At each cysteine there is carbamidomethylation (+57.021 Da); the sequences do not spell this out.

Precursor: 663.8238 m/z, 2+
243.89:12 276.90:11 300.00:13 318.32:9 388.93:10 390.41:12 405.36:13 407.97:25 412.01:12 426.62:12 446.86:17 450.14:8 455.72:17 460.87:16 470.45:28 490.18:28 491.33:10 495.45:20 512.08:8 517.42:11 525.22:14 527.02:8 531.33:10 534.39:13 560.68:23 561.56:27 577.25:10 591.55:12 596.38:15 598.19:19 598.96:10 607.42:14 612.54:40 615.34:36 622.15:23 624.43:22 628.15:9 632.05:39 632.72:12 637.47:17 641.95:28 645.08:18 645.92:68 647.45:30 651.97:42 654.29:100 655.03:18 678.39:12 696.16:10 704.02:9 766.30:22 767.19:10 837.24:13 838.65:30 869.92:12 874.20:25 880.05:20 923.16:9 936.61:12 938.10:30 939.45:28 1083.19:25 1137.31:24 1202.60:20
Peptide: TGTHNLAAATAQGN, almost certain
Modifications: none; Chemical formula: C53H87N19O21; Theoretical neutral mass: 1325.6324 Da; Mass error: +0.5 ppm; Cleavages seen: 8 of 13; Protein match: PsbP C-terminal domain-containing protein (KP509_39G037400, A0A8T2Q0H8); Protein positions: 245-258; Measured neutral mass: 1325.633 Da; Cleavage: one end was not made by the enzyme
Fragment ions: 300.00 y3-H2O; 318.32 y3; 388.93 y4; 490.18 y5; 491.33 y5+i; 534.39 y11^2; 596.38 a6; 624.43 b6; 632.05 y7; 655.03 precursor-H2O^2; 766.30 b8; 767.19 b8+i; 837.24 b9; 1137.31 b12

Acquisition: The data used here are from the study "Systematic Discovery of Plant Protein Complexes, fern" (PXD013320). The material is from Ceratopteris richardii. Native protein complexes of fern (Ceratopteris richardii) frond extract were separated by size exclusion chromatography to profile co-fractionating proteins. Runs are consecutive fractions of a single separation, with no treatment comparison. Sample conditions: run type: fraction series; material: frond extract; extract: native extract, size exclusion chromatography. Digest: trypsin. Run on Orbitrap Fusion. MS2 resolution: low (0.5 m/z tolerance).